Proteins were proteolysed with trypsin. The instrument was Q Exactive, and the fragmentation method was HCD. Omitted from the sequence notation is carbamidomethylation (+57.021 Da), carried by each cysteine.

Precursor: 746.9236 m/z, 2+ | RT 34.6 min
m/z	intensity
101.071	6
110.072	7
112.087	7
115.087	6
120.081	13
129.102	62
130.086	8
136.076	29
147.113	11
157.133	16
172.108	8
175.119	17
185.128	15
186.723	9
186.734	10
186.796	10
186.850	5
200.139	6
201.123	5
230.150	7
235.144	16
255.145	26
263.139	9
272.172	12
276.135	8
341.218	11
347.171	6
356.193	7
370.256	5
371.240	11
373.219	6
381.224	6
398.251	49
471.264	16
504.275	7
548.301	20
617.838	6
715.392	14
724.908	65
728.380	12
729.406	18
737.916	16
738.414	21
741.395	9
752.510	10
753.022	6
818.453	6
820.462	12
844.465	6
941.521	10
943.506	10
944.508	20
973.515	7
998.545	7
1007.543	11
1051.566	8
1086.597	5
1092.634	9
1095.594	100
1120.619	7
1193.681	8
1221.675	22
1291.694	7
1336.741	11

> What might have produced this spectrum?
{"ALGRPGPPFNITPR": "99%"}

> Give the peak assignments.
{"imm. R-NH3": 112.087, "imm. F": 120.081, "a2": 157.133, "y1": 175.119, "b2": 185.128, "y2-NH3": 255.145, "y2": 272.172, "y3-NH3": 356.193, "a4": 370.256, "y3": 373.219, "b4-NH3": 381.224, "b4": 398.251, "y8++": 471.264, "b10++": 504.275, "y10++": 548.301, "y11-NH3++": 617.838, "b8-NH3": 729.406, "p-H2O++": 737.916, "p-NH3++": 738.414, "y7": 844.465, "y8": 941.521, "y9": 998.545, "b10": 1007.543, "a11": 1092.634, "y10": 1095.594, "b11": 1120.619, "a12": 1193.681, "b12": 1221.675, "y12-NH3": 1291.694}

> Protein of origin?
Dysferlin (DYSF, O75923), residues 1793 to 1806.